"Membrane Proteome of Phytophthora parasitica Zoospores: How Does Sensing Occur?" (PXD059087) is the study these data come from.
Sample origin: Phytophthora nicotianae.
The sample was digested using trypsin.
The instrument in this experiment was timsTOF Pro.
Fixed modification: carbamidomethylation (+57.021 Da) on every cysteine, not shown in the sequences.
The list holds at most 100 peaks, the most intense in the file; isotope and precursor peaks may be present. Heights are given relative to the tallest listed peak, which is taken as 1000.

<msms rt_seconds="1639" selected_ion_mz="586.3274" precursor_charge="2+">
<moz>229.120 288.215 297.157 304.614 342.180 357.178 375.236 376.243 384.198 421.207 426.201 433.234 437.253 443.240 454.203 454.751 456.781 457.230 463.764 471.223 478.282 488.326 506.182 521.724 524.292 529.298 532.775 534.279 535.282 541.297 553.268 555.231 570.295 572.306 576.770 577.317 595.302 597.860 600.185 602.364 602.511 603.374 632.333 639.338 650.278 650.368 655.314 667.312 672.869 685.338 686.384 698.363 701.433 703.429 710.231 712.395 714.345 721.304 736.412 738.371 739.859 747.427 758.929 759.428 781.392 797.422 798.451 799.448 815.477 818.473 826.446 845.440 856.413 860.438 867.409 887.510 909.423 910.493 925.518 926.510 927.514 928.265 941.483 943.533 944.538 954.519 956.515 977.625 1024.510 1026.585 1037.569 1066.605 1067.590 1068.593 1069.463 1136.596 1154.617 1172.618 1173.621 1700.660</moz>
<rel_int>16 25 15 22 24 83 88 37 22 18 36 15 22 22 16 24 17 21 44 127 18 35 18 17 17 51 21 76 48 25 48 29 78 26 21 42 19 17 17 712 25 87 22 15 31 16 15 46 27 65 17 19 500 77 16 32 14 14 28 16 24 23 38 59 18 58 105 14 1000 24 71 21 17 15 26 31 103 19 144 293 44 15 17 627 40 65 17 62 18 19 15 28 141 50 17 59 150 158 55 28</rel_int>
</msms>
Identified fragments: b(2) (229.120), int. QNV (342.180), b(3) (357.178), y(3) (375.236), y(3) M+1 (376.243), b(4)-17 (454.203), y(8)-17^2 (463.764), b(4) (471.223), y(4) (488.326), b(5)-17 (553.268), b(5) (570.295), prec-18^2 (577.317), y(5) (602.364), b(6)-17 (667.312), y(6) (701.433), b(7) (797.422), y(7)-17 (798.451), y(7)-17 M+1 (799.448), y(7) (815.477), y(8)-18 (925.518), y(8)-17 (926.510), y(8)-17 M+1 (927.514), y(8) (943.533), y(8) M+1 (944.538)
Plausible peptides:
- DLQNVNISLR	99%
Molecular formula: C49H86N16O17; Calculated monoisotopic mass: 1170.6357 Da; Precursor error: +3.9 ppm; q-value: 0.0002; Source protein: Prohibitin (AM587_10017771, W2L9X5); Stretches of unproven order: D1-L2, S8-R10